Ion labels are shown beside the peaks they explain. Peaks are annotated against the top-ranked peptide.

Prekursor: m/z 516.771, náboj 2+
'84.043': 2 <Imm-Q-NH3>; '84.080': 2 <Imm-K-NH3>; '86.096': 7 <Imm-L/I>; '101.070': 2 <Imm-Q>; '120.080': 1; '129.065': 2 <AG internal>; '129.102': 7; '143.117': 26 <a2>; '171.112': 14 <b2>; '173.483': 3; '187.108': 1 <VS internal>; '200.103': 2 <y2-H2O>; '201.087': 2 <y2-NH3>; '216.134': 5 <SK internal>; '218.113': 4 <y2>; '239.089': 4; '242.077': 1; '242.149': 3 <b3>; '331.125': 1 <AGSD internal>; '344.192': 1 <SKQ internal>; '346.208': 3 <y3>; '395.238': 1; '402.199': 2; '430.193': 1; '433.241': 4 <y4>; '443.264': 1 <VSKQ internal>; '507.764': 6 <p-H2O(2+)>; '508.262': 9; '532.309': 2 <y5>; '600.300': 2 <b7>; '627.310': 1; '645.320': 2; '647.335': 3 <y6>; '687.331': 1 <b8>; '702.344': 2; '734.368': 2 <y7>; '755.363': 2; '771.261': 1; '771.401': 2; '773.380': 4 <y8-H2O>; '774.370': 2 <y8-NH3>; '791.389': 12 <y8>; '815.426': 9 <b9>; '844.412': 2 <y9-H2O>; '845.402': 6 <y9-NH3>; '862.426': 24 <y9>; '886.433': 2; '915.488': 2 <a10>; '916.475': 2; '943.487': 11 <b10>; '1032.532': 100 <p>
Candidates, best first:
1. GIAGSDVSKQA	99%
Backbone bonds with an ion: 9 of 10
Observed mass: 1031.527 Da

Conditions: The sample was sourced from Homo sapiens. Sample details: run type: fraction series; strain: SK-N-MC expressing HLA-A*02:01; material: cells; health: Ewing sarcoma; treatment: untreated; extract: HLA class I peptides (bb7.2 immunoprecipitation); fraction: 9. Enzyme: none (no digestion step). Instrument used: Orbitrap Fusion.